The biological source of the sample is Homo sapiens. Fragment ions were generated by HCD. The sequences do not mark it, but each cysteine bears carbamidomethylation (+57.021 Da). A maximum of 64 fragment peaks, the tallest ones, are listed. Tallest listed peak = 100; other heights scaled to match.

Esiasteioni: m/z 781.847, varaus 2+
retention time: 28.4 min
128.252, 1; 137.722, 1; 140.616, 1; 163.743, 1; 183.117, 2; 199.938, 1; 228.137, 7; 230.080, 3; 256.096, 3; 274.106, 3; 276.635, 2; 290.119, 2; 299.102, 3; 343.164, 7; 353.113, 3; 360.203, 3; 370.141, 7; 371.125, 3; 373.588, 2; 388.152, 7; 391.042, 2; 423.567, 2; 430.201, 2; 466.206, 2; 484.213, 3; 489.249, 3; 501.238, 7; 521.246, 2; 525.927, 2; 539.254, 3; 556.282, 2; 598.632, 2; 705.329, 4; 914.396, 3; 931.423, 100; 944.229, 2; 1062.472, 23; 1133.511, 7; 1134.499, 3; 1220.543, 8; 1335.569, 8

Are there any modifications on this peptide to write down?
None.

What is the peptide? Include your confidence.
LNDSAMPESEENAR
Chance of being right: 99%

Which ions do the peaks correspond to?
360.203 y3 +NAR; 489.249 y4 +E; 705.329 y6 +SE; 931.423 y8 +PE; 1062.472 y9 +M; 1133.511 y10 +A; 1220.543 y11 +S; 1335.569 y12 +D; 228.137 b2 +LN; 343.164 b3 +D; 430.201 b4 +S; 501.238 b5 +A; 914.396 y8-NH3; 484.213 b5-NH3; 230.080 int. ND; 256.096 int. DSA-H2O; 274.106 int. DSA; 290.119 int. SAM; 388.152 int. NDSA

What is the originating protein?
Mucin-15 (MUC15, Q8N387), residues 306 to 319.